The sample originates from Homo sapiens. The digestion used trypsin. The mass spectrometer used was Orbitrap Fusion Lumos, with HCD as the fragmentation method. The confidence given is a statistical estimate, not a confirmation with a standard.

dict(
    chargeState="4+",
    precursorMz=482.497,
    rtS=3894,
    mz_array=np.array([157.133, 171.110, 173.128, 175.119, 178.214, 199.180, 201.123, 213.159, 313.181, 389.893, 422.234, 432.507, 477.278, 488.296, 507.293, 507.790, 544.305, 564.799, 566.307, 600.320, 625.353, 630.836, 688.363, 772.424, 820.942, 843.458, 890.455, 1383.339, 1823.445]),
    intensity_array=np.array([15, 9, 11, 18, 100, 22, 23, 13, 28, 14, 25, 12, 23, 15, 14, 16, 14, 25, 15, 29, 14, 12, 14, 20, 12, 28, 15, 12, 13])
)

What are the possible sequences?
LLGDDDVADGLAFHAK[GG]R
Certainty: secure

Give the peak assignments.
175.12 y1 | 199.18 a2 | 313.18 y4^2+ | 422.23 y6^2+ | 488.30 y3 | 507.29 y8^2+ | 507.79 y8^2+ isotope | 564.80 y9^2+ | 600.32 y10^2+ | 625.35 y4 | 772.42 y5 | 843.46 y6